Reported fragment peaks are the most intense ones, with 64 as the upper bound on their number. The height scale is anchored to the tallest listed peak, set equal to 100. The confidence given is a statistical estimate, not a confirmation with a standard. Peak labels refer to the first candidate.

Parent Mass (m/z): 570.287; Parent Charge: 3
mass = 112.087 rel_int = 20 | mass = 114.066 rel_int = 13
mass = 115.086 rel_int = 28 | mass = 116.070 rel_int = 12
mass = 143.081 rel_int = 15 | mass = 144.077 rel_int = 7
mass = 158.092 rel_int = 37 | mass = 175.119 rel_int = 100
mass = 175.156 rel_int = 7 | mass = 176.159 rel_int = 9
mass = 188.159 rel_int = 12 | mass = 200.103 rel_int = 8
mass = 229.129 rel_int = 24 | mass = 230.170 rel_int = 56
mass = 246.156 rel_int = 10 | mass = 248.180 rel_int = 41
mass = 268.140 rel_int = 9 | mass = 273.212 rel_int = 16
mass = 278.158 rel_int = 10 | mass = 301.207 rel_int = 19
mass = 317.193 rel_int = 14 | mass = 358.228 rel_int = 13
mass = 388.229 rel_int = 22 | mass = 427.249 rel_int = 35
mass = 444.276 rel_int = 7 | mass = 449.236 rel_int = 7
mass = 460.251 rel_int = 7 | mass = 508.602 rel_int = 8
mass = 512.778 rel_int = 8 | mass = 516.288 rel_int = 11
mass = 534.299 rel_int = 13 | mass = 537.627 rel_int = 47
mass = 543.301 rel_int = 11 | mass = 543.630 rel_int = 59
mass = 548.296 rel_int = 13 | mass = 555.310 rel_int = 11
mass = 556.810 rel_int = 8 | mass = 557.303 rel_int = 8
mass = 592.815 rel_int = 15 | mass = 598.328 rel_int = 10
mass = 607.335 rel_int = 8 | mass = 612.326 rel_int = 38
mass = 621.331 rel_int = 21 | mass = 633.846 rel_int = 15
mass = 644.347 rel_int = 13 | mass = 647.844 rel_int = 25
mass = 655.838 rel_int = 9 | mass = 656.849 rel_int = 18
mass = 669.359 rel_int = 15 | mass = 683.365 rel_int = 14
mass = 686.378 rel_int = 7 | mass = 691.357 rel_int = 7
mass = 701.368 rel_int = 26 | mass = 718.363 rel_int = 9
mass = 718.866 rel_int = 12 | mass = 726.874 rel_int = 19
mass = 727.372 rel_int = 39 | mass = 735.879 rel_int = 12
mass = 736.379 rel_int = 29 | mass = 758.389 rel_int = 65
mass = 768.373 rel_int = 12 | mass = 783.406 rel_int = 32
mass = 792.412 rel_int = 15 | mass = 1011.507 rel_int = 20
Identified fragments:
y1: 175.12
y2: 246.16
y3: 317.19
y5: 516.29
y7: 644.35
y1-NH3: 158.09
y2-NH3: 229.13
y11-H2O: 1011.51
Imm-R-NH3: 112.09
Leading candidate: (ac)-ASPEPRRGGDGAAQAAR
Confidence: 0.90
Mods: acetylation on the N-terminus
Formula: C68H113N27O25
Calculated mass: 1707.8401 Da
Matched intensity: 20%
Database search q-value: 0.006
Source protein: Syncoilin (SYNC, Q9H7C4)
Species: Homo sapiens
Order not fixed by the main ion series: A1-D10, G11-A12, A13-Q14

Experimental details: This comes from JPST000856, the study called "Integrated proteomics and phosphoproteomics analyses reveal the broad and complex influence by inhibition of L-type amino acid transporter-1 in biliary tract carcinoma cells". Sample organism: Homo sapiens. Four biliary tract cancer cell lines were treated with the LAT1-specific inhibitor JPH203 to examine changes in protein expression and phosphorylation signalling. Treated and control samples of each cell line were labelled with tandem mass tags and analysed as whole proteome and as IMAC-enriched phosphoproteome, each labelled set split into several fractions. The sample: strain: KKU-213; material: biliary tract cancer cells; extract: IMAC phosphopeptide enrichment. Digest: trypsin. Note that the instrument was Q Exactive.